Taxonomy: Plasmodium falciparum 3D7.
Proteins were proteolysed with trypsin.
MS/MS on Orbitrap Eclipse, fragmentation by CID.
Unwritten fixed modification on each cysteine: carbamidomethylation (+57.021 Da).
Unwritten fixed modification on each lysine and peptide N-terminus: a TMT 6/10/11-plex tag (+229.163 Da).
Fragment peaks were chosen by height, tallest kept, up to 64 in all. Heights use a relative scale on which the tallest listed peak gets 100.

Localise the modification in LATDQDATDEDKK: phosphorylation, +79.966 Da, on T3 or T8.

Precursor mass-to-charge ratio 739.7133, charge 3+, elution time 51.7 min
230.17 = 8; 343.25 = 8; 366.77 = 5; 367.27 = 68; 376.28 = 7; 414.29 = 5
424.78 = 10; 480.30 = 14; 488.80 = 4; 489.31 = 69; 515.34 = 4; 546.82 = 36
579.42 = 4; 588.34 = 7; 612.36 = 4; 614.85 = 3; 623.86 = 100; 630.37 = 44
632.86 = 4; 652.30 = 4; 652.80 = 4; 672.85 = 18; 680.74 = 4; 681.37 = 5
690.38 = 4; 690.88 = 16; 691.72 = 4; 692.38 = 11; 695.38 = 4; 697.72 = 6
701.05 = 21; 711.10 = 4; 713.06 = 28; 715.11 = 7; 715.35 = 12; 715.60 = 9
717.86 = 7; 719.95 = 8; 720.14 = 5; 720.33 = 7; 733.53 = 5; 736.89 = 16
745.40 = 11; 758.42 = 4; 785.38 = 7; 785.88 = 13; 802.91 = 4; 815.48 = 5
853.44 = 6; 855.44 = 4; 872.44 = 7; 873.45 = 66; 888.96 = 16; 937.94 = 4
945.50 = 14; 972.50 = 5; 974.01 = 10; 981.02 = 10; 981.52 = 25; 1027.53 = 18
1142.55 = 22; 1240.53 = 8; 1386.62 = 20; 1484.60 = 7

Fits T8, not T3: b4 at 630.37, y7^2+ at 672.85 and b6 at 873.45. The residue carrying it is T8: LATDQDAT(+79.97)DEDKK.

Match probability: 99%
Explained peaks: 623.86 [y7-H3PO4^2+] | 489.31 [y4^2+] | 367.27 [y2^2+] | 873.45 [b6] | 630.37 [b4] | 546.82 [y5^2+] | 1142.55 [b9-H3PO4] | 1386.62 [b11-H3PO4] | 672.85 [y7^2+] | 1027.53 [b8-H3PO4] | 888.96 [y12-H3PO4^2+] | 480.30 [y4-H2O^2+] | 785.88 [y9-NH3^2+] | 745.40 [y9-H3PO4^2+] | 424.78 [y3^2+] | 343.25 [b1] | 230.17 [whole tag] | 1240.53 [b9] | 1484.60 [b11] | 785.38 [y9-H2O^2+] | 376.28 [y1] | 588.34 [y6-H3PO4^2+] | 872.44 [b12-H3PO4^2+] | 853.44 [y11-H3PO4^2+] | 681.37 [y8-H3PO4^2+] | 414.29 [b2] | 733.53 [y2] | 855.44 [b6-H2O] | 515.34 [b3] | 612.36 [b4-H2O] | 937.94 [y12^2+] | 802.91 [y10-H3PO4^2+] | 758.42 [b5]